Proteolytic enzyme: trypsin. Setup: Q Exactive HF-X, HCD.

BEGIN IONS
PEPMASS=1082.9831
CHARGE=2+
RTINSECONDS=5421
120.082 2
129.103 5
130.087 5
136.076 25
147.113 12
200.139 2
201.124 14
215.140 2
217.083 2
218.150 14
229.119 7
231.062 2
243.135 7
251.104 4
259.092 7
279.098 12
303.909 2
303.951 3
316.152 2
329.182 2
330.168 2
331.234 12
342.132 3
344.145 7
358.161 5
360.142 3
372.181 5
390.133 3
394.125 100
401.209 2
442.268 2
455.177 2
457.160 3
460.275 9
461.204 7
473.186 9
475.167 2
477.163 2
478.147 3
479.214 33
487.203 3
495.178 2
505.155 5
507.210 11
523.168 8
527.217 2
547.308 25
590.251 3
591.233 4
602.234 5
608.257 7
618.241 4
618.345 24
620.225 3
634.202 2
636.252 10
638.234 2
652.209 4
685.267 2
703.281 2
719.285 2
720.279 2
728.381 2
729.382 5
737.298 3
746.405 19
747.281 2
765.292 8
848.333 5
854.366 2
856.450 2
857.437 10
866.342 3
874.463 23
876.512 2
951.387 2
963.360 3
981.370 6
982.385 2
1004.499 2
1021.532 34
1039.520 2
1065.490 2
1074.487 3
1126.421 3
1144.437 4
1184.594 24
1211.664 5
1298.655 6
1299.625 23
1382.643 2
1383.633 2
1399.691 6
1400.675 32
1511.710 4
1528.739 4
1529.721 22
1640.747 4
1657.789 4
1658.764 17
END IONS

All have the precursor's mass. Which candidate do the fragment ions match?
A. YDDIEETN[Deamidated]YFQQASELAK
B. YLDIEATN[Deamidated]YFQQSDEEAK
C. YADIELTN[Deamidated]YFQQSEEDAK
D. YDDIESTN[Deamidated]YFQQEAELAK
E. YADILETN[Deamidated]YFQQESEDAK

Answer: A

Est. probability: 99%
Fragment matches: 120.082 (imm(F)) | 129.103 (y1-18) | 130.087 (y1-17) | 136.076 (imm(Y)) | 147.113 (y1) | 200.139 (y2-18) | 201.124 (y2-17) | 215.140 (int(IE-28)) | 217.083 (int(TN[Deamidated])) | 218.150 (y2) | 229.119 (int(DI)) | 231.062 (int(DD)) | 243.135 (int(IE)) | 251.104 (a2) | 259.092 (int(EE)) | 279.098 (b2) | 330.168 (int(SEL)) | 331.234 (y3) | 342.132 (int(EET-18)) | 344.145 (int(DDI)) | 358.161 (int(DIE)) | 360.142 (int(EET)) | 394.125 (b3) | 442.268 (y4-18) | 460.275 (y4) | 473.186 (int(DDIE)) | 475.167 (int(EETN[Deamidated])) | 479.214 (a4) | 487.203 (int(DIEE)) | 507.210 (b4) | 527.217 (int(TN[Deamidated]YF)) | 547.308 (y5) | 608.257 (a5) | 618.241 (b5-18) | 618.345 (y6) | 636.252 (b5) | 729.382 (y7-17) | 737.298 (a6) | 746.405 (y7) | 747.281 (b6-18) | 765.292 (b6) | 848.333 (b7-18) | 856.450 (y8-18) | 857.437 (y8-17) | 866.342 (b7) | 874.463 (y8) | 963.360 (b8-18) | 981.370 (b8) | 1004.499 (y9-17) | 1021.532 (y9) | 1126.421 (b9-18) | 1144.437 (b9) | 1184.594 (y10) | 1299.625 (y11) | 1383.633 (y12-17) | 1400.675 (y12) | 1511.710 (y13-18) | 1529.721 (y13) | 1640.747 (y14-18) | 1658.764 (y14)